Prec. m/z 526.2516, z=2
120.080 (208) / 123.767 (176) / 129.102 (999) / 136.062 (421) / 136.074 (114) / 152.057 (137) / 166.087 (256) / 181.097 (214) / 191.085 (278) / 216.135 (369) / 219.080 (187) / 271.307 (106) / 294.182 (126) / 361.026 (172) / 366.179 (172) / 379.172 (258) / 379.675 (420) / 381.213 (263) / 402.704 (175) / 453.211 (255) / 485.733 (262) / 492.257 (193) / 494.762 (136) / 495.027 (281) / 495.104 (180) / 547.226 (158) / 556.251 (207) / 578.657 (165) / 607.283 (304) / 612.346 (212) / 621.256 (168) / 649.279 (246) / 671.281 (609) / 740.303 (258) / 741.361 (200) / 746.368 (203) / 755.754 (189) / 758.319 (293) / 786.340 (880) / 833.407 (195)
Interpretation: M[Oxidation]ASHLDSKF (prob. 99%)
Chemical formula: C45H70N12O15S
Theoretical neutral mass: 1050.4804 Da
Error: +7.8 ppm
Share of listed intensity explained: 38%
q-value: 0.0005
Organism: Homo sapiens
Order taken from the database: M1-A2, S3-L5
Labelled peaks:
- b_6, 671.28
- b_6-CH4SO, 607.28
- b_7, 758.32
- a_2, 191.09
- y_3, 381.21
- b_4-CH4SO, 379.17
- b_7-H2O, 740.30
- y_1, 166.09
- int(SHLD), 453.21
- immonium F, 120.08
- b_5, 556.25
- y_7, 833.41
- b_5-CH4SO, 492.26
- b_2, 219.08
- int(HLD), 366.18
- y_2, 294.18

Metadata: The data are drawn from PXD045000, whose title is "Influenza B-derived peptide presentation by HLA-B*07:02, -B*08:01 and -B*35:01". Organism: Homo sapiens. Experimental condition: strain: C1R.B*35:01; material: B-lymphoblastoid cells; genotype: transfected with HLA-B*35:01; treatment: uninfected; extract: HLA class I peptides immunopurified with W6/32 antibody; fraction: pool 4. No protease step here; the peptides were measured undigested. The instrument was Q Exactive.